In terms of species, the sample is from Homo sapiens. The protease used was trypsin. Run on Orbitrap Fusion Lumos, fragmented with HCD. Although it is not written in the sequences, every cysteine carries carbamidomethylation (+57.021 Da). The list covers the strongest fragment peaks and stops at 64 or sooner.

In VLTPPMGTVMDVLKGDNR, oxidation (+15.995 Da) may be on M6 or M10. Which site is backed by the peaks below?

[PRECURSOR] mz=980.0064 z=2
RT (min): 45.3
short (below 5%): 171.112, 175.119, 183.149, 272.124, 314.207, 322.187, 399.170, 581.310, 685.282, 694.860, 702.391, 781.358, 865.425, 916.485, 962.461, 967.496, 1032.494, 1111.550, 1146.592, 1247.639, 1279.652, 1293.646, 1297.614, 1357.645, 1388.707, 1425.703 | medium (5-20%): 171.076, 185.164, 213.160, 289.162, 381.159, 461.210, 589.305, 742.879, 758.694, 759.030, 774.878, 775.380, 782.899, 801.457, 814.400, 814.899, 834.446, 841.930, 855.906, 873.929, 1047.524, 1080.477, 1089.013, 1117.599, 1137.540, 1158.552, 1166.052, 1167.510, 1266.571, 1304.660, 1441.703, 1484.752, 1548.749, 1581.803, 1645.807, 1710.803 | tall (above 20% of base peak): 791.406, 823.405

Assigned site M6: VLTPPM[+15.9949]GTVMDVLKGDNR. Placement on M6 fits y9 at 1047.524, y10 at 1146.592 and y12 at 1304.660; placement on M10 does not.

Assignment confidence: 0.99
What each peak is: 175.119 [y1], 185.164 [a2], 213.160 [b2], 289.162 [y2], 314.207 [b3], 399.170 [internal-PPM[+15.9949]G], 461.210 [y4], 589.305 [y5], 702.391 [y6], 742.879 [y14-CH4SO^2], 774.878 [y14^2], 775.380 [y14^2+i], 791.406 [y15-CH4SO^2], 801.457 [y7], 814.400 [y15-H2O^2], 814.899 [y15-NH3^2], 823.405 [y15^2], 841.930 [y16-CH4SO^2], 873.929 [y16^2], 916.485 [y8], 1047.524 [y9], 1146.592 [y10], 1158.552 [b11], 1247.639 [y11], 1304.660 [y12], 1484.752 [y14-CH4SO], 1548.749 [y14], 1581.803 [y15-CH4SO], 1645.807 [y15]